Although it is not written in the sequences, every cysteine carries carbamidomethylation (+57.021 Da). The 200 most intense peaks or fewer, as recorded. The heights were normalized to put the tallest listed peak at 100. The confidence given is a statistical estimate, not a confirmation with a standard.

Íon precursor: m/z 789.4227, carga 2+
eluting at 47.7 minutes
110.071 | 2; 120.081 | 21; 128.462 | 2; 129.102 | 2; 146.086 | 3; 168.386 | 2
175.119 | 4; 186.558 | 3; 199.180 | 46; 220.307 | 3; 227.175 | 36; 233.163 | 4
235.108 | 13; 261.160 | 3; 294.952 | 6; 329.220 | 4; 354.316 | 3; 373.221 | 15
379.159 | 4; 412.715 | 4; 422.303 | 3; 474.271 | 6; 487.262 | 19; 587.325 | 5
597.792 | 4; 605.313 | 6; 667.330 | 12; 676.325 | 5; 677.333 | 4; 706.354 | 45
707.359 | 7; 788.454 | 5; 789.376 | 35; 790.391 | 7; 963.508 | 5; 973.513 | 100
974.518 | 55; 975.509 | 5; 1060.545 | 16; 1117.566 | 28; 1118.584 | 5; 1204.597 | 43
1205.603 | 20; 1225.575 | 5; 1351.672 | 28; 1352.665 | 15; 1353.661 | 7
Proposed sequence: LLFSGSPAVTMTPTR
Reliability: 99%
Runners-up: none in contention
Modifications: none
Formula: C70H116N18O21S
Calculated monoisotopic mass: 1576.8283 Da
Precursor error: +1.6 ppm
Share of listed intensity explained: 82%
Protein match: Rho GTPase-activating protein 19 (ARHGAP19, Q14CB8)
Protein's organism: Homo sapiens
Neutral mass: 1576.831 Da
Labelled peaks: 175.119 -> y1 | 373.221 -> y3 | 474.271 -> y4 | 605.313 -> y5 | 706.354 -> y6 | 973.513 -> y9 | 487.262 -> y9 2+ | 1060.545 -> y10 | 1117.566 -> y11 | 1204.597 -> y12 | 1351.672 -> y13 | 227.175 -> b2 | 667.330 -> y13-H2O 2+ | 199.180 -> a2 | 233.163 -> LF-CO internal | 235.108 -> FS internal | 261.160 -> LF internal | 379.159 -> FSGS internal | 120.081 -> imm. F | 707.359 -> y6 M+1 | 974.518 -> y9 M+1 | 1205.603 -> y12 M+1 | 1352.665 -> y13 M+1 | 1353.661 -> y13 M+2

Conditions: The sample originates from Homo sapiens. Fragmentation by HCD.